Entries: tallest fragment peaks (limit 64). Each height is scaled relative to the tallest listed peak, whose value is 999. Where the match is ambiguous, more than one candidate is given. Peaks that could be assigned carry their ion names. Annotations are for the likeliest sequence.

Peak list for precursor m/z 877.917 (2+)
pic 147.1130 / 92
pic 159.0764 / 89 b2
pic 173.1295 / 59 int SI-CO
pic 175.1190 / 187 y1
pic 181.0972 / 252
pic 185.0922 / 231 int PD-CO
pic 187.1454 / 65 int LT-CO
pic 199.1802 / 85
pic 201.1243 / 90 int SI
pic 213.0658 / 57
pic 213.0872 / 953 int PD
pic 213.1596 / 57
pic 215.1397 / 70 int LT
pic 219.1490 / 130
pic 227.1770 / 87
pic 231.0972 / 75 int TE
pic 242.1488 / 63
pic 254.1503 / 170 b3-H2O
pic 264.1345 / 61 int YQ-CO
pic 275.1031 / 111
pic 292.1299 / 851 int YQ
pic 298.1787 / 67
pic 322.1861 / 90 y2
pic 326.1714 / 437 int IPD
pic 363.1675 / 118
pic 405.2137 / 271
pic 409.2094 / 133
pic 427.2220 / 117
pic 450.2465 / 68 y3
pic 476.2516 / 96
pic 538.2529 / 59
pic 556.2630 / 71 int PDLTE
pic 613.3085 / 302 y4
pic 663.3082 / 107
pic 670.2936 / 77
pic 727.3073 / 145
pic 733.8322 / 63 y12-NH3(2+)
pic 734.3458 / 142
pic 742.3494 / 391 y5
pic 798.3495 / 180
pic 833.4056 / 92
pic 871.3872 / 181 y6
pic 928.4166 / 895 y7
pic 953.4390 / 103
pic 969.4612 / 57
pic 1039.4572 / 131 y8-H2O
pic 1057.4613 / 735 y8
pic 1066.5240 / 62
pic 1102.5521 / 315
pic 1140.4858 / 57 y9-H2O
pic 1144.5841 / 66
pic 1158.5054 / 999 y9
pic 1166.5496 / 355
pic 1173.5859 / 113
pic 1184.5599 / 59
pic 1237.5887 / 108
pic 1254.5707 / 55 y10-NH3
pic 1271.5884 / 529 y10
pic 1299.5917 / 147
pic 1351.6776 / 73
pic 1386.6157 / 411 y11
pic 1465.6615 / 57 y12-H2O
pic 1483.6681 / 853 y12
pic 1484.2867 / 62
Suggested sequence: ASIPDLTEGEEYQFR - 99%
Elemental formula: C77H115N19O28 | Matched intensity: 69% | Backbone bonds with an ion: 13 of 14 | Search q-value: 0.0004 | Residues whose order the peaks leave open: A1-S2

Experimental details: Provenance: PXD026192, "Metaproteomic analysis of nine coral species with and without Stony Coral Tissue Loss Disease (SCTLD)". Recorded for this sample: organism: Pseudodiploria strigosa; material: coral nubbin (tissue with skeleton). The sample was digested using trypsin. Note that the instrument was Orbitrap Fusion Lumos.